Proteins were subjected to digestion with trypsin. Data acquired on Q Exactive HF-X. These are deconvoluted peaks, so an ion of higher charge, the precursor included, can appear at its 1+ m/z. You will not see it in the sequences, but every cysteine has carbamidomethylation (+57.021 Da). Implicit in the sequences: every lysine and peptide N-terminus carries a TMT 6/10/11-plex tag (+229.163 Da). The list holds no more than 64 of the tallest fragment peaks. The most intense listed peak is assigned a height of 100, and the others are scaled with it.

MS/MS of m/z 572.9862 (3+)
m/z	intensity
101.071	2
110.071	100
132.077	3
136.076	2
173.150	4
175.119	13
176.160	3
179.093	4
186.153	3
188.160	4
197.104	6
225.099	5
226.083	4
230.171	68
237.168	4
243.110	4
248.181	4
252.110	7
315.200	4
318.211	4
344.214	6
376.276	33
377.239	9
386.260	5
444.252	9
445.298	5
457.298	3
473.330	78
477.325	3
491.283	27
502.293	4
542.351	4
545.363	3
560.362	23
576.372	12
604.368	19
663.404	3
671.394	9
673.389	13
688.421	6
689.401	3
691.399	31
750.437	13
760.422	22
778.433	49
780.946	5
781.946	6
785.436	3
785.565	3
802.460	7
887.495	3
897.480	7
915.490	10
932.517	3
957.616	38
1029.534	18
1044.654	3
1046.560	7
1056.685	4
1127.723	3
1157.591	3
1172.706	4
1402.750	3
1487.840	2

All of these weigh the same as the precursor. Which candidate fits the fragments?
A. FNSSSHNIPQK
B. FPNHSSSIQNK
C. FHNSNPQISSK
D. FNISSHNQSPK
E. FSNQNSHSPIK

Option D, FNISSHNQSPK. Number of matched b and y ions: 3 for A, 2 for B, 2 for C, 14 for D and 2 for E.

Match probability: 0.99
Peak assignments:
101.071	Imm-Q
110.071	Imm-H
197.104	SH-CO internal
225.099	SH internal
230.171	intact tag
237.168	y2++
243.110	NQ internal
252.110	HN internal
376.276	y1
377.239	b1
473.330	y2
491.283	b2
542.351	y3-H2O
560.362	y3
576.372	a3
604.368	b3
663.404	a4
671.394	y4-NH3
673.389	b4-H2O
688.421	y4
691.399	b4
750.437	a5
760.422	b5-H2O
778.433	b5
785.436	y5-NH3
802.460	y5
887.495	a6
897.480	b6-H2O
915.490	b6
1029.534	b7
1157.591	b8